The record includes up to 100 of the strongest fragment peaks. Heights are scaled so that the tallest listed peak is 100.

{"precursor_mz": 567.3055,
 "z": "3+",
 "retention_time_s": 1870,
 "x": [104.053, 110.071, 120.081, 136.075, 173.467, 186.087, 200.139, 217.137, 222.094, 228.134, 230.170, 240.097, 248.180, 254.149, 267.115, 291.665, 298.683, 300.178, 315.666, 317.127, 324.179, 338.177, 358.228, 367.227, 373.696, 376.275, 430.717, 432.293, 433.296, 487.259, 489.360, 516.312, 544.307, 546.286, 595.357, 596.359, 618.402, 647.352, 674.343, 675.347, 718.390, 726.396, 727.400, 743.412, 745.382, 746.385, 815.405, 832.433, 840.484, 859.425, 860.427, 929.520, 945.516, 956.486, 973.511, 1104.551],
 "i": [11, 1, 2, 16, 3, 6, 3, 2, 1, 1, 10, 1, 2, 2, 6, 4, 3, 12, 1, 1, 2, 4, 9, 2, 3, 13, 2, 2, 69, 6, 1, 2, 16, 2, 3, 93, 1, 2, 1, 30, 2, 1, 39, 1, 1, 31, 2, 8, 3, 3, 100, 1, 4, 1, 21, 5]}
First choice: (+229.16)-QWMANIMYGK(+229.16)
Assignment confidence: very strong
Not ruled out: -
PTMs: a TMT 6/10/11-plex tag on the N-terminus and a TMT 6/10/11-plex tag on K10
Chemical formula: C72[13C]8H124N16[15N]2O18S2
Theoretical neutral mass: 1698.8991 Da
Precursor mass error: -2.6 ppm
Bonds covered: 9 of 9
From protein: Branched-chain-amino-acid aminotransferase (CTHT_0062930, G0SE93)
Organism: Chaetomium thermophilum
Neutral mass: 1698.895 Da
Order not fixed by the main ion series: none
Peak assignments: 376.275 -> y(1) +K(+229.16), 433.296 -> y(2) +G, 596.359 -> y(3) +Y, 298.683 -> y(3)^2+, 727.400 -> y(4) +M, 840.484 -> y(5) +I, 358.228 -> b(1) +(+229.16)-Q, 544.307 -> b(2) +W, 675.347 -> b(3) +M, 746.385 -> b(4) +A, 860.427 -> b(5) +N, 973.511 -> b(6) +I, 1104.551 -> b(7) +M, 956.486 -> b(6)-17, 516.312 -> a(2), 647.352 -> a(3), 718.390 -> a(4), 832.433 -> a(5), 945.516 -> a(6), 186.087 -> int AN, 200.139 -> int NI-28, 228.134 -> int NI, 317.127 -> int MAN, 104.053 -> M immonium, 136.075 -> Y immonium, 230.170 -> tag ion

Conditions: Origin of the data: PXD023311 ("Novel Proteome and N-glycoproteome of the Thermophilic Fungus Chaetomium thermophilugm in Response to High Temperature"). The biological source of the sample is Thermochaetoides thermophila. Experimental condition: strain: CGMCC 3.17990; material: mycelium; medium: CCM medium; time: 3 days growth; temperature: 30, 50 and 55 °C mixed in one TMT set; fraction: 18. The protein sample was treated with trypsin for digestion. Fragmentation was carried out by HCD, with Q Exactive Plus as the instrument.